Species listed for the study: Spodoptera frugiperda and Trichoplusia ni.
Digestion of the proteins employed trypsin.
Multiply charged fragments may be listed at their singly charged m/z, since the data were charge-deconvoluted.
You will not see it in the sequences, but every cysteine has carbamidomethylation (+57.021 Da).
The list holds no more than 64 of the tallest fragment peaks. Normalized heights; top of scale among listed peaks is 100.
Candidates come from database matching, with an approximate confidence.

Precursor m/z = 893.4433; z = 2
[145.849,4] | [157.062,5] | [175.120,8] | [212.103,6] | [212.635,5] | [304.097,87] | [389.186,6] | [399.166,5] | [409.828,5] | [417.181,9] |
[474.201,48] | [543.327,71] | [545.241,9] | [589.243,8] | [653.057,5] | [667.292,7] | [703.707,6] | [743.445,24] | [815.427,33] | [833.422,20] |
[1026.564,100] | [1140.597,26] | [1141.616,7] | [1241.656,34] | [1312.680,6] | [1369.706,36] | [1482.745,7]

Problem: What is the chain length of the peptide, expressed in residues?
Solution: Residues: 17.

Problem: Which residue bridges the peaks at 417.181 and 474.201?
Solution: It works out to 57.020, which fits glycine (G) (residue mass 57.021).

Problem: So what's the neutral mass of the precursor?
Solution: With 1.00728 as the proton mass, (m/z − 1.00728) × 2 = 1784.872 Da.

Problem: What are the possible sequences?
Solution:
  (+27.99)-QM(+15.99)LGATNPADSLPGTIR (90%)

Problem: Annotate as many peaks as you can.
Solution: 157.06 b1, 175.12 y1, 212.10 internal NP, 304.10 b2, 389.19 a3, 399.17 b3-H2O, 417.18 b3, 474.20 b4, 543.33 y5, 545.24 b5, 743.45 y7, 815.43 y16(2+), 1026.56 y10, 1140.60 y11, 1241.66 y12, 1312.68 y13, 1369.71 y14

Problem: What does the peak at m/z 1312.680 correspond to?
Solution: The ion y13 accounts for m/z 1312.680: the last 13 residues (ATNPADSLPGTIR), charge 1+.

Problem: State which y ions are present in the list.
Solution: y1, y5, y7, y10, y11, y12, y13, y14 and y16.

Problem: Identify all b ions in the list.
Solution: b1, b2, b3, b4 and b5.

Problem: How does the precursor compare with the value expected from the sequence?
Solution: Taking 893.4436 as the calculated m/z, the error equals -0.4 ppm.